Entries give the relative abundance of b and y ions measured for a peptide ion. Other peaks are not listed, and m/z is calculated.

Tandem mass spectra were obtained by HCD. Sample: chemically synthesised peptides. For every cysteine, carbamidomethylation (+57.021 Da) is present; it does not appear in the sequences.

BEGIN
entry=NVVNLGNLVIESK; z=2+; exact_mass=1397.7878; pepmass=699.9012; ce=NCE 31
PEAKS
* 147.113 14 "y1+"
* 214.119 100 "b2+"
* 234.145 19 "y2+"
* 313.187 32 "b3+"
* 363.187 15 "y3+"
* 427.230 18 "b4+"
* 430.248 1 "y8++"
* 476.271 30 "y4+"
* 540.314 9 "b5+"
* 575.340 14 "y5+"
* 593.346 2 "y11++"
* 597.336 3 "b6+"
* 688.424 7 "y6+"
* 711.378 4 "b7+"
* 802.467 6 "y7+"
* 824.462 2 "b8+"
* 859.488 40 "y8+"
* 923.531 3 "b9+"
* 972.572 23 "y9+"
* 1086.615 35 "y10+"
* 1185.684 30 "y11+"
* 1284.752 1 "y12+"
END

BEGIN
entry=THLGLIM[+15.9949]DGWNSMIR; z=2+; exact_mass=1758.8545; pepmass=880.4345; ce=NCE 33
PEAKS
* 175.119 19 "y1+"
* 239.114 100 "b2+"
* 288.203 23 "y2+"
* 352.198 39 "b3+"
* 409.219 17 "b4+"
* 522.303 17 "b5+"
* 620.318 3 "y5+"
* 635.388 5 "b6+"
* 793.379 5 "b14++"
* 863.419 31 "y7+"
* 978.446 11 "y8+"
* 1125.482 6 "y9+"
* 1238.566 5 "y10+"
* 1408.671 6 "y12+"
END

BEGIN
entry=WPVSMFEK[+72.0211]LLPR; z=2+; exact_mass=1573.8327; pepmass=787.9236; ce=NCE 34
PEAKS
* 175.119 29 "y1+"
* 272.172 33 "y2+"
* 284.139 17 "b2+"
* 383.208 18 "b3+"
* 385.256 14 "y3+"
* 470.240 4 "b4+"
* 498.340 9 "y4+"
* 694.884 2 "y11++"
* 698.456 21 "y5+"
* 700.868 4 "b11++"
* 827.499 23 "y6+"
* 974.567 45 "y7+"
* 1105.607 27 "y8+"
* 1192.639 100 "y9+"
* 1291.708 49 "y10+"
* 1303.676 4 "b10+"
* 1388.761 43 "y11+"
END

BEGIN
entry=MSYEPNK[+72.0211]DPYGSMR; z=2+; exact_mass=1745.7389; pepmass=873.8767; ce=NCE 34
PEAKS
* 175.119 11 "y1+"
* 219.080 10 "b2+"
* 306.159 3 "y2+"
* 382.143 6 "b3+"
* 450.213 9 "y4+"
* 511.186 2 "b4+"
* 613.276 2 "y5+"
* 618.788 13 "y10++"
* 710.329 100 "y6+"
* 825.356 14 "y7+"
* 1025.472 9 "y8+"
* 1139.515 10 "y9+"
* 1236.568 66 "y10+"
* 1365.610 6 "y11+"
* 1528.674 2 "y12+"
* 1615.706 2 "y13+"
END

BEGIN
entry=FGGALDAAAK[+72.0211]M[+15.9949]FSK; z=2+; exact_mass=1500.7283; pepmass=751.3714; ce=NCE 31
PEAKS
* 147.113 68 "y1+"
* 205.097 36 "b2+"
* 234.145 26 "y2+"
* 262.119 100 "b3+"
* 333.156 48 "b4+"
* 381.213 22 "y3+"
* 446.240 11 "b5+"
* 471.242 15 "y8++"
* 528.249 33 "y4+"
* 561.267 6 "b6+"
* 561.268 6 "b11++"
* 677.837 12 "y13++"
* 703.341 9 "b8+"
* 728.365 30 "y5+"
* 774.378 5 "b9+"
* 799.402 64 "y6+"
* 870.439 39 "y7+"
* 941.476 50 "y8+"
* 974.494 1 "b10+"
* 1056.503 61 "y9+"
* 1121.530 5 "b11+"
* 1169.587 25 "y10+"
* 1240.624 3 "y11+"
* 1297.646 2 "y12+"
* 1354.667 11 "y13+"
END

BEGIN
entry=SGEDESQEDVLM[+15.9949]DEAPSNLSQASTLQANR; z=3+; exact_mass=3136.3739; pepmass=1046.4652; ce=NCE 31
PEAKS
* 145.061 5 "b2+"
* 175.119 30 "y1+"
* 274.103 12 "b3+"
* 289.162 28 "y2+"
* 351.698 1 "y6++"
* 360.199 26 "y3+"
* 389.130 20 "b4+"
* 488.258 55 "y4+"
* 518.173 8 "b5+"
* 601.342 21 "y5+"
* 605.205 14 "b6+"
* 702.389 19 "y6+"
* 743.884 55 "y14++"
* 779.403 22 "y15++"
* 789.421 95 "y7+"
* 843.924 4 "y16++"
* 860.458 75 "y8+"
* 862.306 16 "b8+"
* 974.955 13 "y18++"
* 977.333 8 "b9+"
* 988.517 28 "y9+"
* 1031.497 7 "y19++"
* 1075.549 100 "y10+"
* 1076.401 23 "b10+"
* 1188.633 29 "y11+"
* 1189.485 27 "b11+"
* 1302.676 11 "y12+"
* 1310.611 3 "y24++"
* 1389.708 2 "y13+"
* 1486.761 17 "y14+"
* 1557.798 9 "y15+"
* 1651.628 16 "b15+"
END

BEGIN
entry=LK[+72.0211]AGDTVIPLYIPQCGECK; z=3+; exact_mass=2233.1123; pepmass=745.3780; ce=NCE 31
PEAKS
* 147.113 8 "y1+"
* 314.207 52 "b2+"
* 379.208 1 "b7++"
* 385.245 31 "b3+"
* 435.750 14 "b8++"
* 436.186 1 "y3+"
* 442.266 6 "b4+"
* 484.277 28 "b9++"
* 493.208 5 "y4+"
* 540.819 5 "b10++"
* 557.293 43 "b5+"
* 622.350 1 "b11++"
* 658.341 30 "b6+"
* 678.892 7 "b12++"
* 757.409 100 "b7+"
* 781.297 1 "y6+"
* 870.493 76 "b8+"
* 896.934 1 "y15++"
* 899.974 1 "b16++"
* 1080.630 23 "b10+"
* 1243.693 7 "b11+"
* 1356.777 1 "b12+"
* 1364.634 1 "y11+"
END

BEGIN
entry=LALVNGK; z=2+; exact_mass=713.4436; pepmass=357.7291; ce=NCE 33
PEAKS
* 147.113 54 "y1+"
* 185.128 55 "b2+"
* 204.134 53 "y2+"
* 318.177 100 "y3+"
* 417.246 36 "y4+"
* 530.330 41 "y5+"
* 601.367 29 "y6+"
END

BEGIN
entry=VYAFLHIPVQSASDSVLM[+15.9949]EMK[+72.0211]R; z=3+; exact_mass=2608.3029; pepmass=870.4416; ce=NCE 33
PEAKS
* 175.119 100 "y1+"
* 263.139 29 "b2+"
* 334.176 17 "b3+"
* 375.235 22 "y2+"
* 471.266 16 "b8++"
* 506.276 31 "y3+"
* 635.318 39 "y4+"
* 731.388 63 "b6+"
* 782.354 37 "y5+"
* 844.472 94 "b7+"
* 895.438 79 "y6+"
* 994.506 29 "y7+"
* 1196.565 33 "y9+"
* 1283.597 25 "y10+"
END

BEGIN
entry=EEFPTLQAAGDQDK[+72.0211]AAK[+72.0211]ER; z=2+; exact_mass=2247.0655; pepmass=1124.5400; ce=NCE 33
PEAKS
* 175.119 22 "y1+"
* 259.092 33 "b2+"
* 304.162 14 "y2+"
* 406.161 8 "b3+"
* 504.278 14 "y3+"
* 575.315 24 "y4+"
* 646.352 23 "y5+"
* 846.468 43 "y6+"
* 921.963 7 "y16++"
* 961.495 14 "y7+"
* 1089.553 45 "y8+"
* 1204.580 18 "y9+"
* 1261.602 88 "y10+"
* 1332.639 87 "y11+"
* 1403.676 100 "y12+"
* 1531.735 42 "y13+"
* 1644.819 16 "y14+"
* 1745.866 17 "y15+"
* 1842.919 13 "y16+"
END

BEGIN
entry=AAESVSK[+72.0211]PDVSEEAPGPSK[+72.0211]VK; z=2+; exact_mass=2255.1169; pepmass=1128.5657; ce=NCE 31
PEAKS
* 143.081 3 "b2+"
* 147.113 3 "y1+"
* 246.181 2 "y2+"
* 272.124 10 "b3+"
* 359.156 16 "b4+"
* 458.225 10 "b5+"
* 545.257 2 "b6+"
* 557.293 4 "y10++"
* 630.382 11 "y5+"
* 687.404 5 "y6+"
* 745.373 16 "b7+"
* 756.383 14 "y14++"
* 784.456 96 "y7+"
* 855.493 9 "y8+"
* 856.441 1 "y15++"
* 1056.521 4 "b10+"
* 1057.529 6 "y19++"
* 1113.579 12 "y10+"
* 1200.611 29 "y11+"
* 1299.679 7 "y12+"
* 1511.759 100 "y14+"
* 1711.875 2 "y15+"
* 1798.907 17 "y16+"
* 1897.975 3 "y17+"
END

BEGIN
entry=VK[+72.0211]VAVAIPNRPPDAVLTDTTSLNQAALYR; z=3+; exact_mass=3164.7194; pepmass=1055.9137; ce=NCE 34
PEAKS
* 175.119 10 "y1+"
* 300.192 66 "b2+"
* 338.182 4 "y2+"
* 399.260 25 "b3+"
* 451.266 4 "y3+"
* 470.297 28 "b4+"
* 522.303 3 "y4+"
* 569.366 8 "b5+"
* 593.341 4 "y5+"
* 640.403 13 "b6+"
* 721.399 4 "y6+"
* 835.442 11 "y7+"
* 948.526 7 "y8+"
* 1023.529 4 "y19++"
* 1035.558 10 "y9+"
* 1136.606 8 "y10+"
* 1158.601 3 "y21++"
* 1207.127 100 "y22++"
* 1237.654 25 "y11+"
* 1263.669 32 "y23++"
* 1299.188 68 "y24++"
* 1348.722 32 "y25++"
* 1352.680 12 "y12+"
* 1384.240 60 "y26++"
* 1433.775 51 "y27++"
* 1453.728 14 "y13+"
* 1566.812 6 "y14+"
* 1736.918 15 "y16+"
END

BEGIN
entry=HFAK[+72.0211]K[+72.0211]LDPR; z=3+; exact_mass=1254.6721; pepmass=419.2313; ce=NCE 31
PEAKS
* 136.589 1 "y2++"
* 175.119 15 "y1+"
* 194.103 1 "y3++"
* 250.645 1 "y4++"
* 272.172 100 "y2+"
* 278.648 1 "b4++"
* 285.135 15 "b2+"
* 350.703 1 "y5++"
* 356.172 7 "b3+"
* 378.706 4 "b5++"
* 387.199 4 "y3+"
* 492.761 1 "b7++"
* 500.283 7 "y4+"
* 541.287 1 "b8++"
* 556.288 13 "b4+"
* 700.399 3 "y5+"
* 756.404 7 "b5+"
* 869.488 1 "b6+"
* 984.515 1 "b7+"
END

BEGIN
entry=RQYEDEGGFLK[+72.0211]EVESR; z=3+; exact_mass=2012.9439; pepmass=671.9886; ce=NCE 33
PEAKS
* 175.119 33 "y1+"
* 262.151 38 "y2+"
* 391.194 21 "y3+"
* 410.214 12 "y6++"
* 466.756 8 "y7++"
* 490.262 44 "y4+"
* 577.273 10 "b4+"
* 619.305 84 "y5+"
* 692.300 21 "b5+"
* 819.421 100 "y6+"
* 821.342 9 "b6+"
* 878.364 11 "b7+"
* 932.505 43 "y7+"
* 935.385 86 "b8+"
* 1082.454 55 "b9+"
* 1195.538 24 "b10+"
END